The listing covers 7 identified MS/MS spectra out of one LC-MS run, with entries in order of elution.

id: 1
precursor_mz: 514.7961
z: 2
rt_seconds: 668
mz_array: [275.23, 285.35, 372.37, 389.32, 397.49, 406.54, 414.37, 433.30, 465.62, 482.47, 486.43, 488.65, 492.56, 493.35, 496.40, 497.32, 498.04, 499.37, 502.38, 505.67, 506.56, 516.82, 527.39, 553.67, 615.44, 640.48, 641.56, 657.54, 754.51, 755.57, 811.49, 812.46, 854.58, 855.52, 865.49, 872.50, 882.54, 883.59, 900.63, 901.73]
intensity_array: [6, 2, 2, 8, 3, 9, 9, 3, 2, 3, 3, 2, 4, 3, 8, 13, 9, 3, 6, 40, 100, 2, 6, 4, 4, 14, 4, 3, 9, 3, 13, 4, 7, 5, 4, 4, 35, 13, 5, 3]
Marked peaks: 505.67 is p-H2O 2+, 882.54 is b8, 640.48 is b5, 811.49 is b7, 883.59 is b8 isotope, 406.54 is b7 2+, 414.37 is b3, 754.51 is b6, 389.32 is y4, 502.38 is y5, 275.23 is y3, 527.39 is b4, 641.56 is b5 isotope, 615.44 is y6, 865.49 is b8-NH3, 872.50 is y8, 812.46 is b7 isotope, 755.57 is b6 isotope, 499.37 is a4, 285.35 is b2
Putative peptide: RQEILNGAK
Confidence in the match: 99%
Next best: none
Taxon: Magallana gigas

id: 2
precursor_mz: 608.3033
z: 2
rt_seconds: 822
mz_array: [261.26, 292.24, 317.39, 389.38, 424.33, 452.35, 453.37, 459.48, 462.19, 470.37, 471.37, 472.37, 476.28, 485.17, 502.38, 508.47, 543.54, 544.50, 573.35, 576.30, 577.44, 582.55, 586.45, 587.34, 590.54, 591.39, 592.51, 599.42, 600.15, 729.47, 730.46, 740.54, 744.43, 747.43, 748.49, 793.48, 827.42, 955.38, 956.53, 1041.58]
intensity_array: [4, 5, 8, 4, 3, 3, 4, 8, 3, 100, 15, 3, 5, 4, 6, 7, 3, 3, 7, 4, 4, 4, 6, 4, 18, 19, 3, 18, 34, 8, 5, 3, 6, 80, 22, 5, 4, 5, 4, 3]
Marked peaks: 600.15 is p-NH3 2+, 599.42 is p-H2O 2+, 508.47 is y9 2+, 586.45 is b6, 744.43 is y6, 502.38 is y4, 955.38 is b9, 261.26 is y2, 827.42 is b8, 389.38 is y3, 1041.58 is a10
Putative peptide: AEEAANQLQNK
Confidence in the match: 99%
Next best: none
Taxon: Magallana gigas

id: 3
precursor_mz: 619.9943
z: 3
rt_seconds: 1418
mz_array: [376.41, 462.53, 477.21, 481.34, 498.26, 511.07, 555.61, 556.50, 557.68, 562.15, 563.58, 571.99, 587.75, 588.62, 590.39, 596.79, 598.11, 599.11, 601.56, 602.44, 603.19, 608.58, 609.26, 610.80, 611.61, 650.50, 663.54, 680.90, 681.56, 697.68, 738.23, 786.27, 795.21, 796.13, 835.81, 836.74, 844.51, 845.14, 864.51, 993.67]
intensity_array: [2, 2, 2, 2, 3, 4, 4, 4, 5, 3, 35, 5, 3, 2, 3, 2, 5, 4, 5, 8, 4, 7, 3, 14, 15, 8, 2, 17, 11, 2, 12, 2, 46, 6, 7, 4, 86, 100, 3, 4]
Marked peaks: 844.51 is y16 2+, 795.21 is y15 2+, 563.58 is y16 3+, 680.90 is y13 2+, 738.23 is y14 2+, 498.26 is b5
Putative peptide: AVVNNPSGVKNDTTVTNK
Confidence in the match: 90%
Next best: none

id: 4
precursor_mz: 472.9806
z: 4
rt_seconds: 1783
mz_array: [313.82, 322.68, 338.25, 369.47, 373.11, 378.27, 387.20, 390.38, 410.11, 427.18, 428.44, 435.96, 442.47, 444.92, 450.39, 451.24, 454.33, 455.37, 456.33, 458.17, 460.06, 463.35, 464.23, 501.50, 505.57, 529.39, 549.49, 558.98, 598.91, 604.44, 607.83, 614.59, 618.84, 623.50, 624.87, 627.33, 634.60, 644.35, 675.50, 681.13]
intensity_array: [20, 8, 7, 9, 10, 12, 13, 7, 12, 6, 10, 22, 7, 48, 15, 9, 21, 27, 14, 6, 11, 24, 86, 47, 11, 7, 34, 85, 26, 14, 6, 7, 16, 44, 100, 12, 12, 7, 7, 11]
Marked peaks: 558.98 is y10 2+, 444.92 is y8 2+ or b7 2+, 501.50 is y9 2+ or b8 2+, 623.50 is y11 2+, 604.44 is y5, 387.20 is b6 2+, 627.33 is b5-NH3, 681.13 is y12 2+, 373.11 is y10 3+ or y3-NH3, 322.68 is b5 2+, 338.25 is y6 2+, 390.38 is y3, 675.50 is y6, 529.39 is b4, 644.35 is b5, 607.83 is b10 2+
Putative peptide: QRDEDEDINVAVDSRK
Confidence in the match: 99%
Next best: none

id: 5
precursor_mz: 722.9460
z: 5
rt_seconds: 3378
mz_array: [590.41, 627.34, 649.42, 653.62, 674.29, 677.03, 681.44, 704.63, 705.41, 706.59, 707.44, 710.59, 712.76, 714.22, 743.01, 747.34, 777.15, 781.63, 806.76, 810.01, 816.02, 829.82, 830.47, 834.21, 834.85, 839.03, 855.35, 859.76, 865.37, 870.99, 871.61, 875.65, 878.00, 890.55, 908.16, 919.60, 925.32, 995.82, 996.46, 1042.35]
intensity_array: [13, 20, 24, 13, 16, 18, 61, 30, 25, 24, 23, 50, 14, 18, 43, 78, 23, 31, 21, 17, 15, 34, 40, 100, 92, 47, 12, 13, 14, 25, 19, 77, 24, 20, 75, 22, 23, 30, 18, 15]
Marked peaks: 908.16 is b22 3+, 704.63 is y6, 995.82 is y24 3+, 919.60 is b15 2+, 890.55 is y7, 627.34 is b5, 590.41 is y5
Putative peptide: LM(+15.99)QTHPDQAEQIYEHQRDINEQWNTLTQK
Confidence in the match: 90%
Next best: none
Taxon: Magallana gigas

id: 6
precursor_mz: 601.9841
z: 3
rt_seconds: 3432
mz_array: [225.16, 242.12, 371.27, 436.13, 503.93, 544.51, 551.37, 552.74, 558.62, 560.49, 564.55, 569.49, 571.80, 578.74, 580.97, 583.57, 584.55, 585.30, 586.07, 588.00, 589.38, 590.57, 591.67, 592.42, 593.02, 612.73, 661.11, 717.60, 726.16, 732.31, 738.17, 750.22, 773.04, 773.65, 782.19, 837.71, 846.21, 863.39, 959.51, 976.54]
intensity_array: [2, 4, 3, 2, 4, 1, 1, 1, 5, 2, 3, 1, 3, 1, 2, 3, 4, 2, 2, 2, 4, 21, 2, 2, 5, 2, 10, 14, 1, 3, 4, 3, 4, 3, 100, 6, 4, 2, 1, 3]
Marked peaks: 782.19 is y14 2+, 717.60 is y13 2+, 661.11 is y12 2+, 846.21 is y15 2+, 503.93 is y9 2+, 242.12 is b2, 773.04 is y14-H2O 2+, 371.27 is b3, 560.49 is y10 2+
Putative peptide: LQELNSIADRLTAM(+15.99)GR
Confidence in the match: 99%
Next best: none

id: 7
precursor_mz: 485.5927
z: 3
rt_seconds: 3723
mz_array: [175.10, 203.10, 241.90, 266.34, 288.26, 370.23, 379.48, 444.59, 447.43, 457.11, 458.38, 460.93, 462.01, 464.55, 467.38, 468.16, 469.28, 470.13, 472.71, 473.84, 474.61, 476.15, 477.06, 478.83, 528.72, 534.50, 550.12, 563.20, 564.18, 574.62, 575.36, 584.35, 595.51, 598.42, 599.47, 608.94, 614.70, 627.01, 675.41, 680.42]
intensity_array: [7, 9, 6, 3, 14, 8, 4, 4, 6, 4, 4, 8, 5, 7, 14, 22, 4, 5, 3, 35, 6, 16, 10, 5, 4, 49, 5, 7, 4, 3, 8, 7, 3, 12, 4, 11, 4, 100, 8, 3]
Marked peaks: 627.01 is y10 2+, 534.50 is y8 2+, 288.26 is y2, 598.42 is y9 2+, 203.10 is b2, 370.23 is b4-H2O or y6-H2O 2+, 460.93 is y7 2+, 584.35 is b10 2+, 379.48 is y6 2+
Putative peptide: DSGQFYLIKDLR
Confidence in the match: 99%
Next best: none

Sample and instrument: The specimen is from Magallana gigas. The study asks how hypoxia-reoxygenation stress changes mitochondrial function and the mitochondrial proteome and phosphoproteome of the hypoxia-tolerant Pacific oyster. Gill mitochondria from oysters exposed to normoxia (control), 24 h hypoxia, or hypoxia followed by 1 h reoxygenation were analysed. Total mitochondrial proteome (n=3 per condition) and phosphoprotein-enriched fractions (n=5 per condition) were measured. Proteolytic enzyme: trypsin. Which fragmentation method? CID. Expect fragment mass errors of up to 0.5 m/z.